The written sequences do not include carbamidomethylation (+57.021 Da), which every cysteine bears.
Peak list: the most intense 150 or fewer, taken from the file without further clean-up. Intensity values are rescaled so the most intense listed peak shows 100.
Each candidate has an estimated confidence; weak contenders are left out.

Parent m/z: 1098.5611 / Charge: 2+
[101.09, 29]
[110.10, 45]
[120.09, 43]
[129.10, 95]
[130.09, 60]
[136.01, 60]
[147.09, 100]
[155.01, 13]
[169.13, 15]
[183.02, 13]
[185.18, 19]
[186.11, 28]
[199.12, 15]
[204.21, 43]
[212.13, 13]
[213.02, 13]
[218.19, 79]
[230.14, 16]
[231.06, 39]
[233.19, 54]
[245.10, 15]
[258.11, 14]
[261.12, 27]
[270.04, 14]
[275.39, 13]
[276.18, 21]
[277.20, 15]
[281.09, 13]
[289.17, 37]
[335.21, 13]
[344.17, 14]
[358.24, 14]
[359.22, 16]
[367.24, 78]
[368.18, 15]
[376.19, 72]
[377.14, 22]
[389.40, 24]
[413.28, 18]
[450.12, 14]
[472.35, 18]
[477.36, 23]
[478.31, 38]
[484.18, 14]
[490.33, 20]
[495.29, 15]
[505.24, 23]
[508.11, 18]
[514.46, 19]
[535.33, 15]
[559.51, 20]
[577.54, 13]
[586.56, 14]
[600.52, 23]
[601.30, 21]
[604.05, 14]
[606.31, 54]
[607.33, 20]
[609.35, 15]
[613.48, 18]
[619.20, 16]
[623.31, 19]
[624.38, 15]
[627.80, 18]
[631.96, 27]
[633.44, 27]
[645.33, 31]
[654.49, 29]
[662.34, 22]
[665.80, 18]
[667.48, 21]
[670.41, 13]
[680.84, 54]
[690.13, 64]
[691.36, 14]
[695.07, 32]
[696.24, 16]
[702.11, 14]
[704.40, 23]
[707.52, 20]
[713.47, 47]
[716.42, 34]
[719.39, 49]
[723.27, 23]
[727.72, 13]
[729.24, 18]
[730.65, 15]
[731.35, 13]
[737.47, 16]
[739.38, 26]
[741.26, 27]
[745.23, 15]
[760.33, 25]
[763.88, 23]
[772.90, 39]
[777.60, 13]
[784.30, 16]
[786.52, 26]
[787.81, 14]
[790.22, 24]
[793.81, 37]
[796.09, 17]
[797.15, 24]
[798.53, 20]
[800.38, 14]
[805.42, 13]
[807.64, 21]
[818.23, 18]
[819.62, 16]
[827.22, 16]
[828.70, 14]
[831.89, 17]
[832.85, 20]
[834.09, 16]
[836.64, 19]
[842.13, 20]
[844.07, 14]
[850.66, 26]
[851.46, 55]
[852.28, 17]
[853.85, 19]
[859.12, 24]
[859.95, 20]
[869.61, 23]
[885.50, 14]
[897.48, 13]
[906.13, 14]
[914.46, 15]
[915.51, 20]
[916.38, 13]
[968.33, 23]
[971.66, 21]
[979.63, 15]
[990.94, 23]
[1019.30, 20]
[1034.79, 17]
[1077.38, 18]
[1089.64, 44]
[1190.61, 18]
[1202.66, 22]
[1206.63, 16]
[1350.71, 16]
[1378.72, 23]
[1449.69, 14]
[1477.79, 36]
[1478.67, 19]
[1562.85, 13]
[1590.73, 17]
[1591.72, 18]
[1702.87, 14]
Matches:
#1 LFQTESSQRETAVLTESAAK	0.99
Matched intensity: 27%
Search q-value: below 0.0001
Source protein: Pre-B-cell leukemia transcription factor-interacting protein 1 (Pbxip1, Q3TVI8)
Location: 62-81
Order taken from the database: L1-F2, Q3-T4, S6-E10, T11-A12
Fragment ions:
147.09 y1
218.19 y2
289.17 y3
376.19 y4
505.24 y5
606.31 y6
719.39 y7
261.12 b2
490.33 b4
619.20 b5
1206.63 b10
1378.72 b12
690.13 b12++
1477.79 b13
1590.73 b14
129.10 y1-H2O
358.24 y4-H2O
359.22 y4-NH3
472.35 b4-H2O
233.19 a2
1089.64 p-H2O++
120.09 immonium F
377.14 y4 13C
607.33 y6 13C
1478.67 b13 13C
1591.72 b14 13C

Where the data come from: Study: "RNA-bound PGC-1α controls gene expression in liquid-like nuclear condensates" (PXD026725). The origin of the sample is Mus musculus. Enzymatic digestion was performed using trypsin. MS2 resolution: low (0.5 m/z tolerance).